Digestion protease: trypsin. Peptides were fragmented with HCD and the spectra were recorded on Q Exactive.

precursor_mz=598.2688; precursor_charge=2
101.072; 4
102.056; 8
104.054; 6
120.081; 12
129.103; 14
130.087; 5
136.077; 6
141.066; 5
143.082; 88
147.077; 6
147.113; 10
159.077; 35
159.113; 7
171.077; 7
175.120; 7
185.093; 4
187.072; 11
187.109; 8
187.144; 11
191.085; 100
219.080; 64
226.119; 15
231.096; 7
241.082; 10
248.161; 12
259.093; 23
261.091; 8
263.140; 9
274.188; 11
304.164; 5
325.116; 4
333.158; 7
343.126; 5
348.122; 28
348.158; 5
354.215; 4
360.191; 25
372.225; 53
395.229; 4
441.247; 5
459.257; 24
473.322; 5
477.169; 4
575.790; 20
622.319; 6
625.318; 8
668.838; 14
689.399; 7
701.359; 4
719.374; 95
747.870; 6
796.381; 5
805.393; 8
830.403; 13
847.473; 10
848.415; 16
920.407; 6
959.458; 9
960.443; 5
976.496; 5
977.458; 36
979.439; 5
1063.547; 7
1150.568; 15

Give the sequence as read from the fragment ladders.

Given a precursor m/z of 598.2688 and a charge of 2+, the neutral mass equals 1194.523 Da.

The y ladder begins at 19.018 (water plus a proton) and is read from the C-terminus:
y1 147.113: +128.095 = K
y3 372.225: +225.112 = a gap that fits P + Q (order open)
y4 459.257: +87.032 = S
y5 622.319: +163.062 = Y
y6 719.374: +97.055 = P
y7 848.415: +129.041 = E
y8 977.458: +129.043 = E
What remains between the final y ion and the whole peptide (MH+)? 218.07 = a gap that fits A + M(+15.99), or M + S (order open)

With a proton (1.007) as the starting point, the b ladder from the N-terminus reads:
b2 219.080: +218.073 = a gap that fits A + M(+15.99), or M + S (order open)
b3 348.122: +129.042 = E
b4 477.169: +129.047 = E

Together the steps give {218.073}EEPYS{225.112}K, with each open stretch written as its mass.

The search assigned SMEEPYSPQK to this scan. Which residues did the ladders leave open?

- SM: calculated 218.073, observed 218.073
- PQ: calculated 225.111, observed 225.112
Its calculated mass is 1194.523 Da, and the precursor gives 1194.523.

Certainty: secure, 99%
Annotated peaks: 101.072 = imm(Q) | 102.056 = imm(E) | 104.054 = imm(M) | 129.103 = y1-H2O | 130.087 = y1-NH3 | 136.077 = imm(Y) | 147.113 = y1 | 185.093 = int(SP) | 191.085 = a2 | 219.080 = b2 | 226.119 = int(PQ) | 231.096 = int(EE-CO) | 241.082 = int(EE-H2O) | 259.093 = int(EE) | 261.091 = int(ME) | 348.122 = b3 | 348.158 = int(PYS) | 354.215 = y3-H2O | 360.191 = y6²⁺ | 372.225 = y3 | 441.247 = y4-H2O | 459.257 = y4 | 477.169 = b4 | 622.319 = y5 | 701.359 = y6-H2O | 719.374 = y6 | 830.403 = y7-H2O | 848.415 = y7 | 977.458 = y8